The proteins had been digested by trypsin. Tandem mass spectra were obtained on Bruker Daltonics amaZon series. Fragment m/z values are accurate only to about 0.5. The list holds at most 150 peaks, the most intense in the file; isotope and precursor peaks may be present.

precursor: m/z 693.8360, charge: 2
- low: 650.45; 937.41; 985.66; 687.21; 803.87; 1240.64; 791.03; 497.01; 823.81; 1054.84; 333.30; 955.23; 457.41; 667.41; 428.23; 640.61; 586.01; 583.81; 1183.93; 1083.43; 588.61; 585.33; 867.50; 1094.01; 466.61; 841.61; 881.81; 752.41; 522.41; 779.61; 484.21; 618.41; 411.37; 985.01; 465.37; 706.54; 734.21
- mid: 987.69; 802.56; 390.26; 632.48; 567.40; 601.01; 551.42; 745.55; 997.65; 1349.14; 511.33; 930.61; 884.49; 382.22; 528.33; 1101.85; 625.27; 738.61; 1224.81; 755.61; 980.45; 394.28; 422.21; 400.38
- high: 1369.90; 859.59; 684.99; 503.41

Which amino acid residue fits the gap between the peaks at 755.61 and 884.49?
For a gap of 128.88, the match is glutamate (E), with residue mass 129.04.

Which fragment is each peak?
333.30 (y_3), 390.26 (y_4), 503.41 (y_5), 632.48 (y_6), 745.55 (y_7), 802.56 (y_8), 859.59 (y_9), 930.61 (y_10), 987.69 (y_11), 1101.85 (y_12), 551.42 (y_12^2), 601.01 (y_13^2), 400.38 (b_4), 457.41 (b_5), 528.33 (b_6), 585.33 (b_7), 755.61 (b_9), 884.49 (b_10), 997.65 (b_11), 1240.64 (b_14), 841.61 (y_9-18), 382.22 (b_4-18), 511.33 (b_6-17), 567.40 (b_7-18), 867.50 (b_10-17), 684.99 (prec-18^2)

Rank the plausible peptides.
ADVNGAGGLEIGGEK
Confidence: 99%

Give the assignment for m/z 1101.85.
m/z 1101.85 is labelled y_12, which refers to the last 12 residues (NGAGGLEIGGEK), charge 1+.

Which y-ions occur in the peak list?
y3, y4, y5, y6, y7, y8, y9, y10, y11, y12 and y13.